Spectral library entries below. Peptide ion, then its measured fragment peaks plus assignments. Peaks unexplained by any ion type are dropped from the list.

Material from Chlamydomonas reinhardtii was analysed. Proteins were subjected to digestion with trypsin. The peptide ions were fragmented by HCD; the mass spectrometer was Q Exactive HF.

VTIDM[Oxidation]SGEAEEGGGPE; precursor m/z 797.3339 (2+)
(148.06 2) [y1]  (155.08 11) [internal-GP]  (173.09 2) [internal-EA-CO]  (201.09 2) [internal-EA]  (201.12 3) [b2]  (227.10 10) [y2-H2O]  (245.11 100) [y2]  (263.07 3) [internal-DM[Oxidation]]
(284.12 5) [y3-H2O]  (302.13 22) [y3]  (341.14 2) [y4-H2O]  (359.15 6) [y4]  (398.16 4) [y5-H2O]  (416.18 6) [y5]  (477.20 2) [internal-TIDM[Oxidation]]  (545.22 5) [y6]
(558.26 3) [b5-H2O]  (702.31 3) [b7-H2O]  (745.30 2) [y8]  (1031.43 3) [b10-H2O]
Match confidence: 99%

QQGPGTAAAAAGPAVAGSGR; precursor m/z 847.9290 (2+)
(175.12 9) [y1]  (232.14 5) [y2]  (238.12 13) [internal-PGT-H2O]  (256.13 5) [internal-PGT]  (313.15 5) [internal-GPGT]  (327.17 5) [internal-PGTA]  (376.19 17) [y4]  (447.23 34) [y5]
(451.19 8) [b5-NH3]  (546.30 7) [y6]  (552.24 23) [b6-NH3]  (623.27 16) [b7-NH3]  (682.35 6) [y17-H2O^2]  (694.31 35) [b8-NH3]  (714.38 33) [y8]  (765.35 22) [b9-NH3]
(771.41 100) [y9]  (842.44 75) [y10]  (913.48 76) [y11]  (984.52 64) [y12]  (1055.55 67) [y13]  (1126.60 43) [y14]
Match confidence: 99%

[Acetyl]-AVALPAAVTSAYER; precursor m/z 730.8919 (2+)
(169.10 4) [internal-PA]  (171.11 1) [internal-VA]  (175.12 5) [y1]  (185.13 1) [a2]  (213.12 55) [b2]  (240.13 6) [internal-PAA]  (256.17 5) [a3]  (284.16 63) [b3]
(339.20 3) [internal-PAAV]  (397.24 4) [b4]  (467.22 1) [y3]  (532.77 3) [y10^2]  (538.26 2) [y4]  (580.31 1) [y11-H2O^2]  (625.29 4) [y5]  (726.34 10) [y6]
(825.41 7) [y7]  (896.45 8) [y8]  (967.48 6) [y9]  (1046.53 3) [y10-H2O]  (1047.52 3) [y10-NH3]  (1064.54 100) [y10]  (1177.62 4) [y11]  (1248.66 2) [y12]
Match confidence: 99%

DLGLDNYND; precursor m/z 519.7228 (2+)
(201.12 100) [a2]  (229.12 24) [b2]  (230.08 11) [y2-H2O]  (231.06 10) [y2-NH3]  (248.09 9) [y2]  (286.14 31) [b3]  (343.16 4) [internal-LDN]  (393.14 6) [y3-H2O]
(394.13 6) [y3-NH3]  (399.22 5) [b4]  (496.24 3) [b5-H2O]  (628.29 3) [b6]
Match confidence: 98%

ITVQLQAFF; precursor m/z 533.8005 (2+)
(166.09 100) [y1]  (187.14 15) [a2]  (197.13 13) [b2-H2O]  (215.14 19) [b2]  (296.20 20) [b3-H2O]  (311.17 9) [internal-TVQ-H2O]  (313.15 29) [y2]  (313.19 13) [internal-LQA]
(329.18 26) [internal-TVQ]  (341.22 7) [internal-VQL]  (347.17 7) [internal-QAF]  (370.21 15) [internal-QLQ]  (424.26 8) [b4-H2O]  (441.24 9) [internal-QLQA]  (442.26 33) [b4]  (537.34 9) [b5-H2O]
(555.35 15) [b5]  (683.40 9) [b6]  (736.43 5) [b7-H2O]  (737.42 7) [b7-NH3]
Match confidence: 99%